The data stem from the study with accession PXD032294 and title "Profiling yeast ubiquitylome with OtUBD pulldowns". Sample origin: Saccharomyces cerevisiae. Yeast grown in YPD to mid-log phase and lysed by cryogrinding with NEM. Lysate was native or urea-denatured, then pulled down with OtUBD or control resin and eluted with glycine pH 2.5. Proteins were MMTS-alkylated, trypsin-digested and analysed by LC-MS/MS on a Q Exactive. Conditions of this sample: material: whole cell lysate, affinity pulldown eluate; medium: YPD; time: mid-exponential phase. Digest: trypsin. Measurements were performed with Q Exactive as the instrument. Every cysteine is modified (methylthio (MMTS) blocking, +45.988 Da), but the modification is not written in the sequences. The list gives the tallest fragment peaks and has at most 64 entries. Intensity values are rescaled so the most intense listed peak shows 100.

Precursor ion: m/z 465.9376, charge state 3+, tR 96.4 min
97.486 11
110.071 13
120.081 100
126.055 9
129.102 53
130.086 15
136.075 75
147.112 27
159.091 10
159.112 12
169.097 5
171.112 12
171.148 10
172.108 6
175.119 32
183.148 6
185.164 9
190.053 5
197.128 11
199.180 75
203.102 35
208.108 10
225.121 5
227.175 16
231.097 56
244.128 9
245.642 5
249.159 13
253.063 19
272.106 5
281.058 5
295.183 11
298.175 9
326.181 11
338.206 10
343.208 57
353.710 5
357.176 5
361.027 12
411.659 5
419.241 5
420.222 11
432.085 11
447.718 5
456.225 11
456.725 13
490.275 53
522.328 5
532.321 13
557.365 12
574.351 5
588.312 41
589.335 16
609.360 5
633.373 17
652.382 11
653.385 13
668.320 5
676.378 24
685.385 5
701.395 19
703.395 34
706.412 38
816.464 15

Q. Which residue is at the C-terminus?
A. R (arginine).

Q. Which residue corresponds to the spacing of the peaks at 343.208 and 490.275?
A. The residue matching the gap of 147.067 is phenylalanine (F), residue mass 147.068.

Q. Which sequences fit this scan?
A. KILTTYSVFPAR (99%)

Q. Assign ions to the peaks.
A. 120.08 [imm. F]; 136.08 [imm. Y]; 343.21 [y3]; 490.28 [y4]; 703.40 [b6-NH3]; 175.12 [y1]; 676.38 [y6]; 557.37 [b5]; 420.22 [y7++]; 326.18 [y3-NH3]; 172.11 [y3++]; 245.64 [y4++]

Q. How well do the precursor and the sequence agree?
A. A theoretical m/z of 465.9380 puts the error at -0.9 ppm.

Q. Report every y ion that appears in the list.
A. y1, y3, y4, y6 and y7.